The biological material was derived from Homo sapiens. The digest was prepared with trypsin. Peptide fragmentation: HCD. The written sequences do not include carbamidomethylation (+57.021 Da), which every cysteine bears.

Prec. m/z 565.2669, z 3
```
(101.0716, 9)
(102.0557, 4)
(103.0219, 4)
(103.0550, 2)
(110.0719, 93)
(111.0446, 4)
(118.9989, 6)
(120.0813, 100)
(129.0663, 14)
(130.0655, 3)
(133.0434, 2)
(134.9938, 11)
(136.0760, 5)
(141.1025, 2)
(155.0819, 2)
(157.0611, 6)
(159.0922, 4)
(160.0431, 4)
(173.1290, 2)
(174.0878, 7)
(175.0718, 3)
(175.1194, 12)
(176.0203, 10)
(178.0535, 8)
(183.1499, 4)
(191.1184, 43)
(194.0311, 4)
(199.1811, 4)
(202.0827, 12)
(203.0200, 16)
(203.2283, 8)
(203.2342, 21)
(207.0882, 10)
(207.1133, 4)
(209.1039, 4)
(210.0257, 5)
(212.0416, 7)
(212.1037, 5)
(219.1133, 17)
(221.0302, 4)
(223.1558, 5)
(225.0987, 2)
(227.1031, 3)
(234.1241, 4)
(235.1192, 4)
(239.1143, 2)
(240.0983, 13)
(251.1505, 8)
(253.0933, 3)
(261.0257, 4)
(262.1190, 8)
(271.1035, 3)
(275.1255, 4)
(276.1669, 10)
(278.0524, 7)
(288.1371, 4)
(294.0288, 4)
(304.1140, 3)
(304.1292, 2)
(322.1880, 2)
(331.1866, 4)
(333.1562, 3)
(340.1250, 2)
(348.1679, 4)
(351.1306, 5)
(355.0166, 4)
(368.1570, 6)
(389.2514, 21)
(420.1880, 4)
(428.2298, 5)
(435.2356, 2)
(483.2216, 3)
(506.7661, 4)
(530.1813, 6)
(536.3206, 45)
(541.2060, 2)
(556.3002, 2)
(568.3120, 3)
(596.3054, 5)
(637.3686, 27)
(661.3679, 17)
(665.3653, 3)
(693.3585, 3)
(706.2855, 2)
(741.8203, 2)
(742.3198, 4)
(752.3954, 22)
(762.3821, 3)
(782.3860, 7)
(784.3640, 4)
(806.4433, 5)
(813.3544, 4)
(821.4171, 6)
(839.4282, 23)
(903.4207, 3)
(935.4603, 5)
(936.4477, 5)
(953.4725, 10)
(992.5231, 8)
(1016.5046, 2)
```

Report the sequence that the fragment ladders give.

The precursor m/z of 565.2669 at charge 3+ translates to a neutral mass of 1692.779 Da.

y-ion ladder, read starting at the C-terminus, from H2O plus a proton (19.018):
y1 175.1194: +156.1016 = R
y2 276.1669: +101.0475 = T
y3 389.2514: +113.0845 = L/I
y4 536.3206: +147.0692 = F
y5 637.3686: +101.0480 = T
y6 752.3954: +115.0268 = a mass that would fit D
y7 839.4282: +87.0328 = S
y8 953.4725: +114.0443 = N
From the last y ion to the whole peptide (MH+): 740.31 = a stretch that the mass alone does not identify

We read the b series from the N-terminus, starting from a proton (1.007):
b2 219.1133: +218.1060 = a gap (could be A + F, in either order)
b3 333.1562: +114.0429 = N
b4 420.1880: +87.0318 = S

The complement of y 953.4725 lies 321.13 from b 420.1880: a stretch that the mass alone does not identify

Reading, N- to C-terminus: [218.1060 Da]NS[321.13 Da]NS[115.0268 Da]TFLTR (unresolved stretches are given as masses). Any L could be I.

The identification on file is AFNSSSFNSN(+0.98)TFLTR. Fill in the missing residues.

AF accounts for the 218.1060 gap (calc. 218.106).
SSF accounts for the 321.13 gap (calc. 321.132).
N(+0.98) accounts for the 115.0268 gap (calc. 115.027).
Total: 1692.774 Da calculated, 1692.779 Da from the precursor.

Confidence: 99%
Ions assigned:
y1	175.12
y2	276.17
y3	389.25
y4	536.32
y5	637.37
y6	752.40
y7	839.43
y8	953.47
b2	219.11
b3	333.16
b4	420.19
y7-H2O	821.42
y8-H2O	935.46
y8-NH3	936.45
a2	191.12
SS-H2O internal	157.06
NS-CO internal	174.09
SS internal	175.07
NS internal	202.08
FN-CO internal	234.12
FN internal	262.12
SN(+0.98)T internal	304.11
imm. F	120.08